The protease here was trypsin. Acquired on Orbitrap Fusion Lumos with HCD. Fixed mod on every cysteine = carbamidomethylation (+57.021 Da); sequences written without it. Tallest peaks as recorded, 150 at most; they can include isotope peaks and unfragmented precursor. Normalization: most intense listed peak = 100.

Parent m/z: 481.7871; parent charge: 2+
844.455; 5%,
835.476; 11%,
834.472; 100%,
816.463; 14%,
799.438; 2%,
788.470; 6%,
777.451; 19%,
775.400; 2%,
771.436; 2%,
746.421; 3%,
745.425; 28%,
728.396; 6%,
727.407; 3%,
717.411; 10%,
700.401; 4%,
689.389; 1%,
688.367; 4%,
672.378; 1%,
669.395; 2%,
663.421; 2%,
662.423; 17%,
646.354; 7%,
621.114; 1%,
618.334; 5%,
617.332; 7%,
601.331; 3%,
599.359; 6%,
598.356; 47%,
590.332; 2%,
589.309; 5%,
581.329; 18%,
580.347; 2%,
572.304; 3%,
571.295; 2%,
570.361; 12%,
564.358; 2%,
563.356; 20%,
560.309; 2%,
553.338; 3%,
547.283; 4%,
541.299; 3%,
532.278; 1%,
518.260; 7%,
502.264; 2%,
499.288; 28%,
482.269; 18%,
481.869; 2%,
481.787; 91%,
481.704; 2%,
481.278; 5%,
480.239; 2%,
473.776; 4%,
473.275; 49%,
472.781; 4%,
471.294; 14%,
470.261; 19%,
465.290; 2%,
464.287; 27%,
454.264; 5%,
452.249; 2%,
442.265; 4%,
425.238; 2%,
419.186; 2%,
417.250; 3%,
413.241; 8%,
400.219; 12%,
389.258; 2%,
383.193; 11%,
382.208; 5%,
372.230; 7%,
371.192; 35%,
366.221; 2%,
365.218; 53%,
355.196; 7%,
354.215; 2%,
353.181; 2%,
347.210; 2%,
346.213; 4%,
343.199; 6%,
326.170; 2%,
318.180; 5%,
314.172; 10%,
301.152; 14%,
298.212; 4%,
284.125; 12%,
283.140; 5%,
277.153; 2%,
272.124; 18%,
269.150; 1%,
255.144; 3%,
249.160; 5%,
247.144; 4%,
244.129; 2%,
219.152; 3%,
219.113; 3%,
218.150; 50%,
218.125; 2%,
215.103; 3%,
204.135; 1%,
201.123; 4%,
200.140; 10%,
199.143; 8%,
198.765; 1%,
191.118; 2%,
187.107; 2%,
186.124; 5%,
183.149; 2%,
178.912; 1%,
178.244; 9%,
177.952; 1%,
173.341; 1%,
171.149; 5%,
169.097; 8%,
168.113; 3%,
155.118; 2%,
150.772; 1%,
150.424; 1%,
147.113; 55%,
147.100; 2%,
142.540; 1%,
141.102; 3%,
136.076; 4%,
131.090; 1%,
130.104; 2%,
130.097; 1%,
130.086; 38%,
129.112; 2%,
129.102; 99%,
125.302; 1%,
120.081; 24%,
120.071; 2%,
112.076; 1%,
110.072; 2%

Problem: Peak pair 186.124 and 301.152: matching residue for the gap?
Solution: A difference of 115.028 is observed; it matches aspartate (D), residue mass 115.027.

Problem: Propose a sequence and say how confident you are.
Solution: KGDVVVFAK
How sure: very strong, 99%

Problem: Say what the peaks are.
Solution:
m/z 120.081: imm(F)
m/z 129.102: y1-H2O
m/z 130.086: y1-NH3
m/z 131.090: y1-NH3 iso1
m/z 147.113: y1
m/z 168.113: b2-H2O
m/z 169.097: b2-NH3
m/z 171.149: internal-VV-CO
m/z 186.124: b2
m/z 187.107: internal-DV-CO
m/z 191.118: internal-FA-CO
m/z 199.143: internal-VV
m/z 200.140: y2-H2O
m/z 201.123: y2-NH3
m/z 215.103: internal-DV
m/z 218.150: y2
m/z 219.113: internal-FA
m/z 219.152: y2 iso1
m/z 247.144: internal-VF
m/z 272.124: internal-GDV
m/z 283.140: b3-H2O
m/z 284.125: b3-NH3
m/z 298.212: internal-VVV
m/z 301.152: b3
m/z 314.172: internal-DVV
m/z 318.180: internal-VFA
m/z 346.213: internal-VVF
m/z 347.210: y3-H2O
m/z 365.218: y3
m/z 366.221: y3 iso1
m/z 371.192: internal-GDVV
m/z 382.208: b4-H2O
m/z 383.193: b4-NH3
m/z 400.219: b4
m/z 413.241: internal-DVVV
m/z 417.250: internal-VVFA
m/z 464.287: y4
m/z 465.290: y4 iso1
m/z 471.294: a5
m/z 472.781: precursor-H2O++
m/z 473.275: precursor-NH3++
m/z 473.776: precursor-NH3++ iso1
m/z 481.787: precursor++
m/z 499.288: b5
m/z 563.356: y5
m/z 564.358: y5 iso1
m/z 570.361: a6
m/z 580.347: b6-H2O
m/z 581.329: b6-NH3
m/z 598.356: b6
m/z 599.359: b6 iso1
m/z 662.423: y6
m/z 663.421: y6 iso1
m/z 727.407: b7-H2O
m/z 728.396: b7-NH3
m/z 745.425: b7
m/z 746.421: b7 iso1
m/z 777.451: y7
m/z 788.470: a8
m/z 799.438: b8-NH3
m/z 816.463: b8
m/z 834.472: y8
m/z 835.476: y8 iso1

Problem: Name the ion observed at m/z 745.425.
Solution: Peak m/z 745.425 -> b7: the first 7 residues (KGDVVVF), charge 1+.

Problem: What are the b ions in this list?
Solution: b2, b3, b4, b5, b6, b7 and b8.

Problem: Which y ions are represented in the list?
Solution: y1, y2, y3, y4, y5, y6, y7 and y8.